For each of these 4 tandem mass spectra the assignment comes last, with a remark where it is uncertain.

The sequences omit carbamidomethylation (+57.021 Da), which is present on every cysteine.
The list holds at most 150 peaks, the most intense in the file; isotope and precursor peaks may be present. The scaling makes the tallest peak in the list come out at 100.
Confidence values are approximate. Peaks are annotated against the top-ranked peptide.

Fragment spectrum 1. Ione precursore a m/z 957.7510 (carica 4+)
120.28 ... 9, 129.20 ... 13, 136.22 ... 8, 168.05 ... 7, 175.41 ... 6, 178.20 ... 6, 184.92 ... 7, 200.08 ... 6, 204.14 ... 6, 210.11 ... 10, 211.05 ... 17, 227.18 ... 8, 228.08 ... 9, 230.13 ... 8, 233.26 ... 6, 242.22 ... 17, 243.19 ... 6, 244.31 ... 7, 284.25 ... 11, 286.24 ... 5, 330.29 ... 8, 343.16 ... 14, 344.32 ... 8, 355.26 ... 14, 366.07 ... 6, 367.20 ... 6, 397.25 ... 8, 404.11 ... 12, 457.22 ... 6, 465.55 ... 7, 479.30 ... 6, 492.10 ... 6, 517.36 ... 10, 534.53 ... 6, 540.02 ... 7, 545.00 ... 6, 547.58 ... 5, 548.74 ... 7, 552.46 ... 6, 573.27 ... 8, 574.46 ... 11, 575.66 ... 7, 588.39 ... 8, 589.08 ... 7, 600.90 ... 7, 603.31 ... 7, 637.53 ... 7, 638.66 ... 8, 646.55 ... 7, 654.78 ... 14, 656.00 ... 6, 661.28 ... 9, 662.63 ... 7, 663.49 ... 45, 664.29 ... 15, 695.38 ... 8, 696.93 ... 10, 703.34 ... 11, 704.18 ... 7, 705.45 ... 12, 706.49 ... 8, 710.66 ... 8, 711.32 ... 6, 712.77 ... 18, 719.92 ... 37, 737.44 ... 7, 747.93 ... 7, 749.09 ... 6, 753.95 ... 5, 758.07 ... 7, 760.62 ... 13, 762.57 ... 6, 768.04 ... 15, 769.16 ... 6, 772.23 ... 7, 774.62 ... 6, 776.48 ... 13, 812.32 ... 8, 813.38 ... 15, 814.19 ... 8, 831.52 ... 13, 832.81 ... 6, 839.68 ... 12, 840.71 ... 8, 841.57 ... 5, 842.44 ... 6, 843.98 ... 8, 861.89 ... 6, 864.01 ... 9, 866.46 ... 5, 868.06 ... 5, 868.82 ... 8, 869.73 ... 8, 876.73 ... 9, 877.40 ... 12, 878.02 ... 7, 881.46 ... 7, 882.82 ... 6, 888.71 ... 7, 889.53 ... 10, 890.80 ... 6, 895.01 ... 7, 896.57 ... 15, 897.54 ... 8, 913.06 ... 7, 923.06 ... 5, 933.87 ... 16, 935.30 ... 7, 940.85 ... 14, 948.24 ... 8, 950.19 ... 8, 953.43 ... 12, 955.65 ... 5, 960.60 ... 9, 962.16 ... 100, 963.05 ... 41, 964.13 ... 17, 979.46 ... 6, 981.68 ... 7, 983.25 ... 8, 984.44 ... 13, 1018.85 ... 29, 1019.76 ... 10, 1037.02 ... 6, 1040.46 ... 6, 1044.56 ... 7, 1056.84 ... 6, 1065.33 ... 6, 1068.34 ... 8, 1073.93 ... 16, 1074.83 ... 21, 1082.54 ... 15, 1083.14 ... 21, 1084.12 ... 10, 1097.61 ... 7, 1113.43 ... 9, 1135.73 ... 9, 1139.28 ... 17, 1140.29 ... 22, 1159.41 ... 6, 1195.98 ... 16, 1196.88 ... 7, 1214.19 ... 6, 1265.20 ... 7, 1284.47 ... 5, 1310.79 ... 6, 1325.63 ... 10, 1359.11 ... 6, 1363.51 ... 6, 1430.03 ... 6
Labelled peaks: 136.22 is imm. Y; 228.08 is y2-H2O; 404.11 is y4; 517.36 is y5; 573.27 is b5-H2O; 574.46 is y6; 588.39 is y12(2+); 661.28 is y7; 663.49 is b11(2+); 719.92 is b12(2+); 776.48 is b13(2+); 877.40 is y17(2+); 889.53 is y9; 933.87 is y18(2+); 960.60 is y10; 962.16 is y19(2+); 1082.54 is y21(2+); 1139.28 is y22(2+); 1195.98 is y23(2+); 1325.63 is b11
Best match: FSISRDYNLNDILLQLGIEEAFTSKADLSGITGAR
Confidence: very high, 99%
Alternatives: -
Calculated mass: 3826.9741 Da
Error: +0.2 ppm
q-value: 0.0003
From protein: Alpha-1-antichymotrypsin (SERPINA3, P01011)
Position in protein: 316-350
Order not fixed by the main ion series: F1-D11, Q15-L16, E19-T23, S24-K25, D27-L28, T32-R35

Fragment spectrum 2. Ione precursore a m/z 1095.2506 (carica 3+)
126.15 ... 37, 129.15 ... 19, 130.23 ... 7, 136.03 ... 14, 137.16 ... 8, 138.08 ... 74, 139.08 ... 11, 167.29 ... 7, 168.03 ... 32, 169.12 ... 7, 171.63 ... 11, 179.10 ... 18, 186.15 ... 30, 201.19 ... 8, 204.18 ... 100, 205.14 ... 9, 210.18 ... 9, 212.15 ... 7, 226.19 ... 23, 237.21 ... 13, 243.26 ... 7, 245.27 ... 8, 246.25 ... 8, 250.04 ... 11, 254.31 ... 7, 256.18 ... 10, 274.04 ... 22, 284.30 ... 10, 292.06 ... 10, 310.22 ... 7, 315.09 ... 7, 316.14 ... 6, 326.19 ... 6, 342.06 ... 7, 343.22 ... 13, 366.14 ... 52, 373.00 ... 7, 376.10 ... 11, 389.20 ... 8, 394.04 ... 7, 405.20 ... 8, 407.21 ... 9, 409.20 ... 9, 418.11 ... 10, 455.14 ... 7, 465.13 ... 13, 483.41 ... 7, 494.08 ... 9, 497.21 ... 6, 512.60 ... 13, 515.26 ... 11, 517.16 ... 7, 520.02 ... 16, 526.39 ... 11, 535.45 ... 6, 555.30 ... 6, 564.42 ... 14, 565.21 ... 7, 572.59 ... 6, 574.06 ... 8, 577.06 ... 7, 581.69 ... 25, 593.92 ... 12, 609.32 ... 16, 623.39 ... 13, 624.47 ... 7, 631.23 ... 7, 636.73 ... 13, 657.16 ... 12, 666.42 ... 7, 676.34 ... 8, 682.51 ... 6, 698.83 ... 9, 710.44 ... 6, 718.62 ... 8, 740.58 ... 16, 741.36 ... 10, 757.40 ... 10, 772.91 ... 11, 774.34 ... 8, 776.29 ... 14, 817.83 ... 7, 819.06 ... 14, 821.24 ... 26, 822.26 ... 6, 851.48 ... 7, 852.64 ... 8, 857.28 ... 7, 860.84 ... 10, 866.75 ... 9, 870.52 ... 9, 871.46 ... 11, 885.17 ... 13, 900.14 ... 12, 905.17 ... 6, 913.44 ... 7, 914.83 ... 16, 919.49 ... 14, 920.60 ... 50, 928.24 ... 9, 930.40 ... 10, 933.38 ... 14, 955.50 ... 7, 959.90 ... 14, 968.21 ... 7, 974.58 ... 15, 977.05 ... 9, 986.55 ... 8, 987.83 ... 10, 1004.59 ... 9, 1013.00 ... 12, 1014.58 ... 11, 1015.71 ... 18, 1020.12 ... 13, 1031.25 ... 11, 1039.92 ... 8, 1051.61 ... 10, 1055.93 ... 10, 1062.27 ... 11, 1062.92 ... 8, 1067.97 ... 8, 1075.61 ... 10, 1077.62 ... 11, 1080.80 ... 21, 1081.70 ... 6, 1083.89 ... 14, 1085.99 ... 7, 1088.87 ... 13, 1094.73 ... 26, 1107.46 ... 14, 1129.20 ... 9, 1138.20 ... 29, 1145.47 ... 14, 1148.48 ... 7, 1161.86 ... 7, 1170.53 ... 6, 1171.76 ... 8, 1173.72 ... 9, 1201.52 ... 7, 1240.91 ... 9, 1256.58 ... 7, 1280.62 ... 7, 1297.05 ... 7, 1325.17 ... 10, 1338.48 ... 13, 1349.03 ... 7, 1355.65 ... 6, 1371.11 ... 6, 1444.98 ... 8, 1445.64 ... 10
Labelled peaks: 201.19 is b2; 310.22 is y5(2+); 409.20 is y3; 609.32 is b6; 676.34 is y6; 851.48 is b10; 870.52 is y8; 919.49 is b22(2+); 920.60 is y19(2+); 977.05 is y20(2+); 1080.80 is y10; 1081.70 is y10 iso1; 1138.20 is y24(2+); 1145.47 is b14-H2O; 1173.72 is y25(2+); 1338.48 is y30(2+)
Best match: SLSALHGAGGSAGPPALPGAPAASAHPLPPGPLFSR
Confidence: high, 90%
Alternatives: -
Calculated mass: 3282.7262 Da
Error: +1.2 ppm
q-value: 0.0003
From protein: Neuronal pentraxin receptor (NPTXR, O95502)
Position in protein: 58-93
Order not fixed by the main ion series: S1-L2, S3-H6, G7-G10, G13-A16, P18-A22, A23-H26, P27-L28, P32-L33, F34-R36

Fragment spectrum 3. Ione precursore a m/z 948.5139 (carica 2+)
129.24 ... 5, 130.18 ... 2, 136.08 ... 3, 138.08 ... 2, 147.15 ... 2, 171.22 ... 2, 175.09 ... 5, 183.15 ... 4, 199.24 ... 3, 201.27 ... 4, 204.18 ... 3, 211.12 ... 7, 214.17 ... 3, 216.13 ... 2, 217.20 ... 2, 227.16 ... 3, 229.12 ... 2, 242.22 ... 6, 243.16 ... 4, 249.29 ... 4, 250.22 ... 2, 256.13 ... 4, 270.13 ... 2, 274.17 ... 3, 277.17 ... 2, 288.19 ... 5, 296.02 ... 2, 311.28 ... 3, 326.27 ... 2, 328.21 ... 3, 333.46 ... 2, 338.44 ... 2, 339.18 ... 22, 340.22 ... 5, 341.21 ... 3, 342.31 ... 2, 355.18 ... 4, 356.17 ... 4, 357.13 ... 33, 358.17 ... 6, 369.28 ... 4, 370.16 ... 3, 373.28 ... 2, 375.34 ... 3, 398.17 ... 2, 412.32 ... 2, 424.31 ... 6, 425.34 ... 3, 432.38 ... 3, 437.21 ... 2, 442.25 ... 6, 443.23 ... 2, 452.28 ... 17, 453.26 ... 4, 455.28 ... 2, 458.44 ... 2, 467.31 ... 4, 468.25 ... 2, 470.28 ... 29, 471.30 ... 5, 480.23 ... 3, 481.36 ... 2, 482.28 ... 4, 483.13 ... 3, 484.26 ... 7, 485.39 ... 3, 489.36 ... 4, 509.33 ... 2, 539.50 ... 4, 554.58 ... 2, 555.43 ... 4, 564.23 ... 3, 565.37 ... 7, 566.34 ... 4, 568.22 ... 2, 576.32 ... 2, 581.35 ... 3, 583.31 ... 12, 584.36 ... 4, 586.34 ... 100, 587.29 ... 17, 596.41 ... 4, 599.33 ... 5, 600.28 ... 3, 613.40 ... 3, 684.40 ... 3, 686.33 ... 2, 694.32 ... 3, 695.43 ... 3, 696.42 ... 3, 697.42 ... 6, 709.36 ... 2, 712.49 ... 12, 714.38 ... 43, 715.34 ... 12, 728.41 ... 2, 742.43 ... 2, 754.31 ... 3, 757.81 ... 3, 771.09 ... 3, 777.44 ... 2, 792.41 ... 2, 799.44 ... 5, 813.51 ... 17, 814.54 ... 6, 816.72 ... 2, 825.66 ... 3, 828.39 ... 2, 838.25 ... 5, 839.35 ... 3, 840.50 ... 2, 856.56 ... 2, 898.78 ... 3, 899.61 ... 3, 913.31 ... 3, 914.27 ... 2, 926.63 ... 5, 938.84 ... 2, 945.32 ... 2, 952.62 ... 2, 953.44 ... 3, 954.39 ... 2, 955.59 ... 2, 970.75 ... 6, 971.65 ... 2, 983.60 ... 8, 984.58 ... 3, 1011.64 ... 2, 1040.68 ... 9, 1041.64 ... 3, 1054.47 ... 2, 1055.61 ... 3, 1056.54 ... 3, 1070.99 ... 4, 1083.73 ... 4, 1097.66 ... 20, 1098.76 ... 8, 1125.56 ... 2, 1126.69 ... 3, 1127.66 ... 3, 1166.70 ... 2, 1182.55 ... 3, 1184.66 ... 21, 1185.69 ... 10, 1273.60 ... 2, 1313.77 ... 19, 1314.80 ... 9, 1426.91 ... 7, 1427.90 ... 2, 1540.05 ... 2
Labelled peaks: 147.15 is y1; 199.24 is b2-H2O; 217.20 is b2; 242.22 is y2-H2O; 339.18 is y3-H2O; 357.13 is y3; 358.17 is y3 iso1; 369.28 is b4-H2O; 568.22 is b6-H2O; 586.34 is b6; 587.29 is b6 iso1; 599.33 is y5; 696.42 is b7-H2O; 697.42 is b7-NH3; 714.38 is b7; 715.34 is b7 iso1; 799.44 is y7; 1097.66 is b10; 1098.76 is b10 iso1
Best match: DTLGQAQQRVAELEPLK
Confidence: very low, 30%
Alternatives: DTLGQAQQRVAEELPLK, very low, 20%
These differ by one swap of neighbours.

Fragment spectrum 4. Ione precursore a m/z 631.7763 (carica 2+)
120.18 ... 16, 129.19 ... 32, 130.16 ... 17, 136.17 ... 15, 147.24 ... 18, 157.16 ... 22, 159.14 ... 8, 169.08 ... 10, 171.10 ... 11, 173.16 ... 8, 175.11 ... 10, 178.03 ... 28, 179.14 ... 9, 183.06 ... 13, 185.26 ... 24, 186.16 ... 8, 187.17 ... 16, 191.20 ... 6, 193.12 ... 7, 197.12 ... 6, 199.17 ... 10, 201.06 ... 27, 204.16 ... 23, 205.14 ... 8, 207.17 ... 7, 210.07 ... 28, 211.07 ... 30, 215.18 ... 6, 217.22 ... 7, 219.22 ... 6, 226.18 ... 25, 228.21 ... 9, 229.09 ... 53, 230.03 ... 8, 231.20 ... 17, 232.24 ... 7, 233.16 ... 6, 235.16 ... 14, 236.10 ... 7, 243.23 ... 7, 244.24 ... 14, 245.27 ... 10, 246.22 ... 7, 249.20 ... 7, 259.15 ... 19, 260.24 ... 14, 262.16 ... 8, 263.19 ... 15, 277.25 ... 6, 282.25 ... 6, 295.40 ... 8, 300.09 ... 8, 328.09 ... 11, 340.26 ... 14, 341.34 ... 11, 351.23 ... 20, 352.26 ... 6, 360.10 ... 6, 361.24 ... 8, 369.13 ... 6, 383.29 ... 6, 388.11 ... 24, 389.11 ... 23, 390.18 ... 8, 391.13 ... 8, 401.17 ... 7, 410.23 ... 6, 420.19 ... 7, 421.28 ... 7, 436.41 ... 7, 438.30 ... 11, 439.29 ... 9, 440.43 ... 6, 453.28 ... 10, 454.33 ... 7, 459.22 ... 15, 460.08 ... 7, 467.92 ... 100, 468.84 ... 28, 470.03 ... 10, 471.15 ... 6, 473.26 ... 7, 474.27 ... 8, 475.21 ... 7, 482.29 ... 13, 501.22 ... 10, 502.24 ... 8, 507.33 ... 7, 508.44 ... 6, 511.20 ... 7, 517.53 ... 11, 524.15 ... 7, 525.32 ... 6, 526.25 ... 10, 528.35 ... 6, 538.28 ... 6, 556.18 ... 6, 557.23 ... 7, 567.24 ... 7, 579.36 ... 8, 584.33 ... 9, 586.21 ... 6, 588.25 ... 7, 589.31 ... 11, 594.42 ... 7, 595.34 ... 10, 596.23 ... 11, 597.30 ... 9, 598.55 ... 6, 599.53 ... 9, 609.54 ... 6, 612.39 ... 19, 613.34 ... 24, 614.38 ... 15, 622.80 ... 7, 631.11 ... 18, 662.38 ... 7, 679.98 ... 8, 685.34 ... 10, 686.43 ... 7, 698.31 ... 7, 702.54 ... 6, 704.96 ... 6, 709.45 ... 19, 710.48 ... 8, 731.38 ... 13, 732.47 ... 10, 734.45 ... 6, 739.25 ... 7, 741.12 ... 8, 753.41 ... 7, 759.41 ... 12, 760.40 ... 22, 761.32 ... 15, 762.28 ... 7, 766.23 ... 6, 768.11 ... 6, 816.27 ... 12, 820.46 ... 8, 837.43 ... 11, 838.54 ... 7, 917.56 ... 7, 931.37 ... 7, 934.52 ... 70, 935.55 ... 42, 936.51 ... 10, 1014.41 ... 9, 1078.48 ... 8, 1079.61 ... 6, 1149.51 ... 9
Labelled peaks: 120.18 is imm. F; 129.19 is y1-H2O; 147.24 is y1; 157.16 is a2; 185.26 is b2; 262.16 is y2; 538.28 is y4; 685.34 is y5; 816.27 is y6; 931.37 is y7; 1078.48 is y8; 1079.61 is y8 iso1; 1149.51 is y9
Best match: IAFDMFM[Oxidation]EDK
Confidence: moderate, 75%
Alternatives: IAFDM[Oxidation]FMEDK, very low, 10%
Localization is not certain.
From protein: Reelin (RELN, P78509)
Position in protein: 2695-2704

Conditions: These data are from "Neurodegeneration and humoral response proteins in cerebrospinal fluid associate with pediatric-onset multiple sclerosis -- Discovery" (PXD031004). Biological source: Homo sapiens. The peptides result from digestion with trypsin. MS/MS acquired on Orbitrap Fusion. Fragment tolerance: 0.5 m/z.